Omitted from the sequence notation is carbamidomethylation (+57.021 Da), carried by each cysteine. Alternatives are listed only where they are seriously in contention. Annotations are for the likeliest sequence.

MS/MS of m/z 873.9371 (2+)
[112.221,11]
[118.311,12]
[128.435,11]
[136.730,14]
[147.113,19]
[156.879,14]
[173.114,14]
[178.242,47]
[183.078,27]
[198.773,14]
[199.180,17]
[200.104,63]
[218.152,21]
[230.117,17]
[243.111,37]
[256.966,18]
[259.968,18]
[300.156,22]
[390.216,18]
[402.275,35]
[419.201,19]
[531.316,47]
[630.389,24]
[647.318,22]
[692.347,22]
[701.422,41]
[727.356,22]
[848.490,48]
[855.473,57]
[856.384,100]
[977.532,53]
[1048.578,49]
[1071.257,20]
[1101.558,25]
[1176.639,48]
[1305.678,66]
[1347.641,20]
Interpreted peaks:
ion	m/z
y1	147.113
y2	218.152
y4	402.275
y5	531.316
y6	630.389
y7	701.422
y8	848.490
y9	977.532
y10	1048.578
y11	1176.639
y12	1305.678
b2	200.104
b2-NH3	183.078
int QN	243.111
int AVE	300.156
Best hit: AQNQEQAEFAVEAIAK
Probability correct: 99%
Other candidates: none in contention
Modifications: none
Chemical formula: C75H119N21O27
Calculated mass: 1745.8584 Da
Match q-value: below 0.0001
Measured neutral mass: 1745.860 Da

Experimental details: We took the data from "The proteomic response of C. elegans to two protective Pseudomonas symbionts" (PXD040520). The sample was prepared from Caenorhabditis elegans. The sample: material: whole body; genotype: wild type; treatment: Pseudomonas lurida MYb11; time: 12 h post L4 (young adult); medium: peptone-free medium plates. enzyme=trypsin. The instrument in this experiment was Orbitrap Fusion Lumos; ions were fragmented by HCD.